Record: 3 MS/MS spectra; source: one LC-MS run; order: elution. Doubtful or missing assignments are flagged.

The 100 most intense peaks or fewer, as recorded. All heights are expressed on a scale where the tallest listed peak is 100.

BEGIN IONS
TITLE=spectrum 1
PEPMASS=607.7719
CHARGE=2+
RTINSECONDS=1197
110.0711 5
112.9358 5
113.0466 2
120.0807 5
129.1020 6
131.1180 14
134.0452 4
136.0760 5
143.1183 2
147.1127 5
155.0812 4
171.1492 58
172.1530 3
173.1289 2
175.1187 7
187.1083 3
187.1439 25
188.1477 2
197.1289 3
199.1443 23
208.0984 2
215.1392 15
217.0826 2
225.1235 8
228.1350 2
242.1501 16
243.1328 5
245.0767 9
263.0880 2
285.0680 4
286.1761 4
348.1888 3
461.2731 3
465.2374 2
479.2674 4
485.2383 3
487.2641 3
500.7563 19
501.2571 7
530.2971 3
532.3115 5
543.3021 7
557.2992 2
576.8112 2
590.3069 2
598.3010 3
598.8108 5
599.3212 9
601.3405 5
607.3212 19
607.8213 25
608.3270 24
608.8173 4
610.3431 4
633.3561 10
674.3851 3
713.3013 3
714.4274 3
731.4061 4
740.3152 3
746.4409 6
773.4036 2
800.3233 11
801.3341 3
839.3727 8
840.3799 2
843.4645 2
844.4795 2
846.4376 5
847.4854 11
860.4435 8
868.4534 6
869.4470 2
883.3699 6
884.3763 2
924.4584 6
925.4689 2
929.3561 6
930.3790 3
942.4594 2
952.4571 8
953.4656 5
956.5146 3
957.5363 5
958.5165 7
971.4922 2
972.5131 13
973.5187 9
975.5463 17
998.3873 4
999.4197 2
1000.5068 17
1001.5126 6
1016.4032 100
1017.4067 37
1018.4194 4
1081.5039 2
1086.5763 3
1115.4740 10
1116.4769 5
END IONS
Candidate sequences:
#1 VVSESSEVIED, carrying a sodium ion in place of a proton (+21.982 Da) at an undetermined site [0.90]
Assignments:
* 134.05 = y(1)
* 171.15 = a(2)
* 172.15 = a(2) isotope
* 199.14 = b(2)
* 245.08 = y(2)-H2O
* 263.09 = y(2)
* 286.18 = b(3)
* 713.30 = y(6)
* 740.32 = b(7)
* 800.32 = y(7)
* 839.37 = b(8)
* 840.38 = b(8) isotope
* 952.46 = b(9)
* 953.47 = b(9) isotope
* 998.39 = y(9)-H2O
* 1016.40 = y(9)
* 1017.41 = y(9) isotope
* 1081.50 = b(10)
* 1115.47 = y(10)
* 1116.48 = y(10) isotope

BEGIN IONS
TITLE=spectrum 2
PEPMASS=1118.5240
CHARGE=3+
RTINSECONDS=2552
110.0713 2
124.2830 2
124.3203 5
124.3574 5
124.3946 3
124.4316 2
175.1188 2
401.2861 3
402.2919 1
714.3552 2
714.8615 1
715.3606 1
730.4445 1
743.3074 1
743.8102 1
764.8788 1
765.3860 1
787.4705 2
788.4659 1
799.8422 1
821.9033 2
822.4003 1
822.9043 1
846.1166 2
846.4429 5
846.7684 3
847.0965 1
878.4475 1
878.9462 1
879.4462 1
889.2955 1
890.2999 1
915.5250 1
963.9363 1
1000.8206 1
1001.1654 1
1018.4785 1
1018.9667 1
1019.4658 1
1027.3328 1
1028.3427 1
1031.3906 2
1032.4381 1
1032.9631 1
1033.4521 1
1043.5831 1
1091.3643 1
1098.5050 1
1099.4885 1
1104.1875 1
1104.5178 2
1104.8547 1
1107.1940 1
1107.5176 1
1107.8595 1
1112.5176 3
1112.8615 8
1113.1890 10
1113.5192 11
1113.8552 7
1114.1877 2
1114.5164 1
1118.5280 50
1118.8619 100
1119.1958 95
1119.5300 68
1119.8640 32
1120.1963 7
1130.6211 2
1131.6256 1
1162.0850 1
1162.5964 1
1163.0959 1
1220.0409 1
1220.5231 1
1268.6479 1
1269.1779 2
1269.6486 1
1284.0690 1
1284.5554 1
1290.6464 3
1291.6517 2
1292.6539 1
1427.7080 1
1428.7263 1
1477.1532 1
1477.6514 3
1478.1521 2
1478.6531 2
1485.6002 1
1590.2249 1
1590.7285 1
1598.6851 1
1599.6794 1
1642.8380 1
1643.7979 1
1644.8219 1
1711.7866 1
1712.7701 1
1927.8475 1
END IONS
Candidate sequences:
#1 AD[Dehydrated]GETC[Carbamidomethyl]SDGRPTQQLINTHC[Carbamidomethyl]SQQGTLDILR [0.45]
#2 ADGET[Dehydrated]C[Carbamidomethyl]SDGRPTQQLINTHC[Carbamidomethyl]SQQGTLDILR [0.20]
#3 ADGE[Dehydrated]TC[Carbamidomethyl]SDGRPTQQLINTHC[Carbamidomethyl]SQQGTLDILR [0.20]
The doubt is over which residue is modified.
Assignments, taking the likeliest candidate:
* 110.07 = imm H
* 175.12 = y(1)
* 401.29 = y(3)
* 402.29 = y(3) isotope
* 714.36 = y(12)++
* 714.86 = y(12)++ isotope
* 715.36 = y(12)++ 2nd isotope
* 730.44 = y(6)
* 743.31 = b(14)++
* 743.81 = b(14)++ isotope
* 764.88 = y(13)++
* 765.39 = y(13)++ isotope
* 787.47 = y(7)
* 799.84 = b(15)++
* 821.90 = y(14)++
* 822.40 = y(14)++ isotope
* 822.90 = y(14)++ 2nd isotope
* 878.45 = y(15)++
* 878.95 = y(15)++ isotope
* 879.45 = y(15)++ 2nd isotope
* 915.53 = y(8)
* 963.94 = b(18)++
* 1031.39 = b(10)
* 1043.58 = y(9)
* 1112.52 = precursor-H2O+++
* 1112.86 = precursor-NH3+++
* 1113.19 = precursor-NH3+++ isotope
* 1113.52 = precursor-NH3+++ 2nd isotope
* 1113.86 = precursor-NH3+++ 3rd isotope
* 1118.53 = precursor+++
* 1118.86 = precursor+++ isotope
* 1119.20 = precursor+++ 2nd isotope
* 1119.53 = precursor+++ 3rd isotope
* 1130.62 = y(10)
* 1131.63 = y(10) isotope
* 1162.09 = y(20)++
* 1162.60 = y(20)++ isotope
* 1163.10 = y(20)++ 2nd isotope
* 1220.04 = b(22)++
* 1268.65 = y(22)++
* 1284.07 = b(23)++
* 1290.65 = y(11)
* 1291.65 = y(11) isotope
* 1292.65 = y(11) 2nd isotope
* 1427.71 = y(12)
* 1477.15 = b(27)++
* 1477.65 = b(27)++ isotope
* 1478.15 = b(27)++ 2nd isotope
* 1478.65 = b(27)++ 3rd isotope
* 1485.60 = b(14)
* 1590.22 = b(29)++
* 1590.73 = b(29)++ isotope
* 1598.69 = b(15)
* 1599.68 = b(15) isotope
* 1711.79 = b(16)

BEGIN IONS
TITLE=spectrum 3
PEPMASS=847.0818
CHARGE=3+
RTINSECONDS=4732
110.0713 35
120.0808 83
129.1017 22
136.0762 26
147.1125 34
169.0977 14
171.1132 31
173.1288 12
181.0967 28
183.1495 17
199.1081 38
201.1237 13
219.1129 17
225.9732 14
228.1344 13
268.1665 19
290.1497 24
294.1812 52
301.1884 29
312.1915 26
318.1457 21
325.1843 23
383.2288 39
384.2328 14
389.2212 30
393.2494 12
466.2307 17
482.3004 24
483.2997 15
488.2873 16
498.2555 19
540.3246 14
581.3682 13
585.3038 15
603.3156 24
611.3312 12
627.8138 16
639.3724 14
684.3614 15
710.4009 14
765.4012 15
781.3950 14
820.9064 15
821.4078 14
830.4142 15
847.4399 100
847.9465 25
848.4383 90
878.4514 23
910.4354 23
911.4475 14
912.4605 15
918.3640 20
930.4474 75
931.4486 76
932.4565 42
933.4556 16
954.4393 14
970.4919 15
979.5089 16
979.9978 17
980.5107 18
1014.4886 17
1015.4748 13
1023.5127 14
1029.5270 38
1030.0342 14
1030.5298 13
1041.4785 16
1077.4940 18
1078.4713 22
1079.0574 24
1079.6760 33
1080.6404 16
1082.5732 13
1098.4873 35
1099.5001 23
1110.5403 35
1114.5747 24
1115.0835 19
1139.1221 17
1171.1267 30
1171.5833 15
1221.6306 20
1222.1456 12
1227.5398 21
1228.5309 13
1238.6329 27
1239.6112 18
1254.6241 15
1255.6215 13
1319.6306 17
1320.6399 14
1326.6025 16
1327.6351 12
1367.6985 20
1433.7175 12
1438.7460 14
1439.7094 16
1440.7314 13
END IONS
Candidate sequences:
#1 STFPAVPITADIVEGSSELTDN[Deamidated]FK [0.85]
Assignments:
* 120.08 = imm F
* 129.10 = y(1)-H2O
* 147.11 = y(1)
* 294.18 = y(2)
* 318.15 = b(3)-H2O
* 585.30 = b(6)-H2O
* 603.32 = b(6)
* 954.44 = y(8)
* 1041.48 = y(9)
* 1098.49 = y(10)
* 1099.50 = y(10) isotope
* 1227.54 = y(11)
* 1326.60 = y(12)
* 1439.71 = y(13)

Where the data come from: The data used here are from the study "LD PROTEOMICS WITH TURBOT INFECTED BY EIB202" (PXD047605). The sample was sourced from Scophthalmus maximus. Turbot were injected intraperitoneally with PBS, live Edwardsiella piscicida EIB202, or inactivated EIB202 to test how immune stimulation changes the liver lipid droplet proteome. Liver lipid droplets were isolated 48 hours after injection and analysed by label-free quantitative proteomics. Experimental condition: material: liver lipid droplets; time: 48 hours post-injection; treatment: PBS injection (control). The protein sample was treated with trypsin for digestion. Instrument: Q Exactive HF (fragmentation by HCD).